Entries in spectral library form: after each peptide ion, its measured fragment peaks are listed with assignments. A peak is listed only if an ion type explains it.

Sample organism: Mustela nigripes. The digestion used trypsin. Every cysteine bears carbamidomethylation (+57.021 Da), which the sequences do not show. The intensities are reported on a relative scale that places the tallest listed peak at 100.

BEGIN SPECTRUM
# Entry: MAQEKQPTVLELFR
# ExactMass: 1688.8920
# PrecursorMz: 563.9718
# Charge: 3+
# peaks
175.090/53 (a2)
175.119/37 (y1)
203.085/25 (b2)
305.161/16 (y2-NH3)
386.203/15 (internal QEK)
435.271/40 (y3)
677.398/100 (y5)
716.341/25 (b6)
776.469/66 (y6)
877.515/27 (y7)
956.557/17 (y8-H2O)
974.565/93 (y8)
1013.501/14 (b9)
1085.595/14 (y9-NH3)
1102.641/14 (y9)
END SPECTRUM
Confidence: confident

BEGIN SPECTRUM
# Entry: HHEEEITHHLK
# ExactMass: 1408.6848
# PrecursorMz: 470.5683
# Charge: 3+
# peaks
223.155/16 (internal HL-CO)
239.114/17 (internal TH)
247.132/18 (a2)
251.151/40 (internal HL)
260.198/17 (y2)
267.109/44 (b4(2+))
267.661/10 (y4(2+))
275.125/100 (b2)
318.186/16 (y5(2+))
331.629/21 (b5(2+))
376.173/34 (a3)
378.143/8 (internal HEE-H2O)
379.244/7 (y3-H2O)
386.156/29 (b3-H2O)
396.152/11 (internal HEE)
397.256/60 (y3)
404.166/19 (b3)
430.245/8 (y7-H2O(2+))
489.259/20 (internal ITHH)
507.223/13 (b8(2+))
525.193/19 (internal HEEE)
533.212/33 (b4)
534.315/37 (y4)
575.755/8 (b9(2+))
576.256/8 (b9(2+) isotope)
634.261/15 (a5)
635.363/58 (y5)
636.820/19 (y10(2+))
644.243/8 (b5-H2O)
662.253/91 (b5)
747.346/12 (a6)
748.451/12 (y6)
775.333/22 (b6)
848.388/11 (a7)
858.375/26 (b7-H2O)
876.388/25 (b7)
985.452/8 (a8)
995.432/11 (b8-H2O)
1006.534/7 (y8)
1013.450/20 (b8)
END SPECTRUM
Confidence: confident

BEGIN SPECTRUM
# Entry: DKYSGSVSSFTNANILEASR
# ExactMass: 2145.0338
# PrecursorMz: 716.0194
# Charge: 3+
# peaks
175.119/31 (y1)
226.120/15 (b2-H2O)
244.130/12 (b2)
333.188/20 (y3)
462.228/43 (y4)
575.315/100 (y5)
638.280/11 (b6)
688.401/40 (y6)
737.342/11 (b7)
802.431/61 (y7)
873.474/29 (y8)
893.396/10 (b9-H2O)
911.419/12 (b9)
942.962/46 (b18(2+))
987.527/35 (y9)
1088.575/20 (y10)
END SPECTRUM
Confidence: confident

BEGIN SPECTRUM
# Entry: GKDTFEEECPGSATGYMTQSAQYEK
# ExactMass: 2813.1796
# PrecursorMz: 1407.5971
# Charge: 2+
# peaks
290.081/10 (internal EC)
439.216/33 (y3)
493.194/10 (internal DTFE)
549.265/25 (b5)
550.259/17 (y4-NH3)
567.280/21 (y4)
638.321/32 (y5)
678.309/29 (b6)
725.344/46 (y6)
789.341/11 (b7-H2O)
807.347/24 (b7)
836.372/15 (y7-NH3)
853.406/21 (y7)
918.388/12 (b8-H2O)
936.407/26 (b8)
954.451/38 (y8)
1068.459/15 (y9-NH3)
1078.412/21 (b9-H2O)
1085.492/28 (y9)
1096.422/60 (b9)
1250.524/13 (b11)
1305.575/30 (y11)
1319.526/18 (b12-H2O)
1337.511/14 (b12)
1338.525/17 (b12 isotope)
1390.561/22 (b13-H2O)
1477.678/20 (y13)
1564.712/12 (y14)
1621.700/12 (y15)
1701.754/28 (y16-NH3)
1718.795/100 (y16)
1861.759/16 (y17-NH3)
1878.815/22 (y17)
END SPECTRUM
Confidence: confident